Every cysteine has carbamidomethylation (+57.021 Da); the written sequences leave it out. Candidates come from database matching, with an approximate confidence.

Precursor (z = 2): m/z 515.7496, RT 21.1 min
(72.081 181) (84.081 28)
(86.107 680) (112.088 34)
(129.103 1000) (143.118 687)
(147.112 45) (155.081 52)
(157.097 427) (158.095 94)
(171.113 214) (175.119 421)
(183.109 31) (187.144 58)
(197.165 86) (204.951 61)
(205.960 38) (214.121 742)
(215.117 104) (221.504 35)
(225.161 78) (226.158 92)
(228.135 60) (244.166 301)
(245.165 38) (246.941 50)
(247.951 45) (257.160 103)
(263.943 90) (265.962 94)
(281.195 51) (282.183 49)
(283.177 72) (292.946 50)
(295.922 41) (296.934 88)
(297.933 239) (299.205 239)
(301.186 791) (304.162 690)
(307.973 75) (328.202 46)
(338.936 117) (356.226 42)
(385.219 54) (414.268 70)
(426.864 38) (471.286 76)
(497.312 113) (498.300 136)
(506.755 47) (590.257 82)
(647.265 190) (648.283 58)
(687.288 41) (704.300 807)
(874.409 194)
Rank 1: GVGLGGGNDER (prob. 99%)
Mods: none
Theoretical neutral mass: 1029.4839 Da
Share of listed intensity explained: 56%
Backbone bonds with an ion: 7 of 10
From protein: ATP-dependent zinc metalloprotease FtsH (ftsH, O69076)
Position in protein: 296-306
Protein's organism: Streptococcus pneumoniae
Observed mass: 1029.485 Da
Residues the ladder does not order: G1-V2, G7-D9
Fragment assignments: y1 +R 175.119, y2 +E 304.162, y5 +GND 590.257, y6 +G 647.265, y7 +G 704.300, y9 +GL 874.409, b2 +GV 157.097, b3 +G 214.121, y1-NH3 158.095, a2 129.103, int. GL-CO 143.118, int. GL 171.113, int. GLG 228.135, V immonium 72.081, R-NH3 immonium 112.088

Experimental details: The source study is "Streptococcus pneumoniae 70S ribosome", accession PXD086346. Sample origin: Streptococcus pneumoniae TIGR4. Recorded for this sample: strain: TIGR4; material: purified 70S ribosome; extract: in-gel trypsin digest, three gel slices. Digestion: trypsin. MS/MS acquired on Q Exactive HF.